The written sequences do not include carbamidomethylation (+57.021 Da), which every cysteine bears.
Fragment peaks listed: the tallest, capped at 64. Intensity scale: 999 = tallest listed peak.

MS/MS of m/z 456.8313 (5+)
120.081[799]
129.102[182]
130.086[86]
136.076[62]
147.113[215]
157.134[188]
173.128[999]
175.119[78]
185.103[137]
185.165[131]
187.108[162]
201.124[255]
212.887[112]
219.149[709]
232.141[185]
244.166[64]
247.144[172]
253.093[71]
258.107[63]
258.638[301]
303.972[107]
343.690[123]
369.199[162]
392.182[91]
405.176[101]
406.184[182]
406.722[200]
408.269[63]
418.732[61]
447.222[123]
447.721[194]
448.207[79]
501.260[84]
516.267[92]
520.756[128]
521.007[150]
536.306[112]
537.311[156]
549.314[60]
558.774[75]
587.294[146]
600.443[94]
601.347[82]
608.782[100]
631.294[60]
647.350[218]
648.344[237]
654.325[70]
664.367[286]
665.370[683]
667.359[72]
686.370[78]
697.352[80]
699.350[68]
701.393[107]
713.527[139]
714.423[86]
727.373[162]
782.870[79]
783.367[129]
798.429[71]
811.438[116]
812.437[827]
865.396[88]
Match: SIAADHKDLIHDVSFDFHGR (confidence 0.90)
Error: +5.2 ppm
Intensity explained: 31%
Backbone bonds with an ion: 8 of 19
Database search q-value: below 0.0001
Protein: Nucleoporin SEH1 (SEH1L, Q96EE3)
Species: Homo sapiens
Precursor neutral mass: 2279.120 Da
Order not fixed by the main ion series: S1-I2, A3-I10, H11-V13, S14-F15
Assigned peaks: 120.081 is imm(F), 173.128 is a2, 175.119 is y1, 185.103 is y3²⁺, 201.124 is b2, 232.141 is y2, 244.166 is a3, 258.107 is int(AAD), 258.638 is y4²⁺, 369.199 is y3, 406.184 is y10³⁺, 516.267 is y4, 608.782 is y10²⁺, 631.294 is y5, 865.396 is y7

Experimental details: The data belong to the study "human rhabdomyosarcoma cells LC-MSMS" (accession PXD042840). Sampled organism(s): Homo sapiens. Experimental condition: strain: RD cell line; EV-A71 strain H; material: cells; medium: DMEM with 2% FBS; treatment: EV-A71 infection + vehicle (PBS); dose: MOI 0.01; time: 24 h. Enzyme used for proteolysis: trypsin. Fragment spectra were generated by HCD and measured on Q Exactive HF.